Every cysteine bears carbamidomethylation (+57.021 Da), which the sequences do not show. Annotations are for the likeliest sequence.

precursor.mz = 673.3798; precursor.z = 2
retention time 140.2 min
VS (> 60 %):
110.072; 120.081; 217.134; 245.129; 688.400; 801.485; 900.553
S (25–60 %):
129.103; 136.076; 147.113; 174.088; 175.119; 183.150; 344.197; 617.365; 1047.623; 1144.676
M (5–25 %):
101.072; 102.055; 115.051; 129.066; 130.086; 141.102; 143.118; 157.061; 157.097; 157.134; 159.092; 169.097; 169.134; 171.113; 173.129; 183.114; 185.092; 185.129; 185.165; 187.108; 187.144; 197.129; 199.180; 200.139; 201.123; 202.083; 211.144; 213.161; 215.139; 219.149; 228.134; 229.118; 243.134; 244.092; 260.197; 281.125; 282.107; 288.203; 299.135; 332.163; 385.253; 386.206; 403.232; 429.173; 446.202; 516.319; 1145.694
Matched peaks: {"175.119": "y1", "403.232": "y3", "516.319": "y4", "617.365": "y5", "688.400": "y6", "801.485": "y7", "900.553": "y8", "1047.623": "y9", "1144.676": "y10", "202.083": "b2", "299.135": "b3", "446.202": "b4", "386.206": "y3-NH3", "281.125": "b3-H2O", "282.107": "b3-NH3", "174.088": "a2", "332.163": "internal SPF", "344.197": "internal PFV", "102.055": "Imm-E", "120.081": "Imm-F"}
Best match: NSPFVIATIVER (high, 99%)
Mods: none; Precursor mass error: +3.6 ppm; Bond coverage: 9 of 11; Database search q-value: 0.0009; Protein match: Dolichyl-diphosphooligosaccharide--protein glycosyltransferase subunit 1 (ribo-1, Q9GZH4); Residues: 203-214; Residues whose order the peaks leave open: N1-S2, V10-E11

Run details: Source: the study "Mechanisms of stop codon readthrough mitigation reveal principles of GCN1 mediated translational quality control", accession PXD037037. Species in the dataset: Caenorhabditis elegans and Homo sapiens. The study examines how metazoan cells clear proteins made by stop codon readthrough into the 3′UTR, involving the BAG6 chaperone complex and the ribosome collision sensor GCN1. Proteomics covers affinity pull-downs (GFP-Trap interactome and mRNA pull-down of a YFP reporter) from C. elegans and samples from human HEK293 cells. Protease: trypsin. How were the spectra acquired? On Q Exactive HF, using HCD.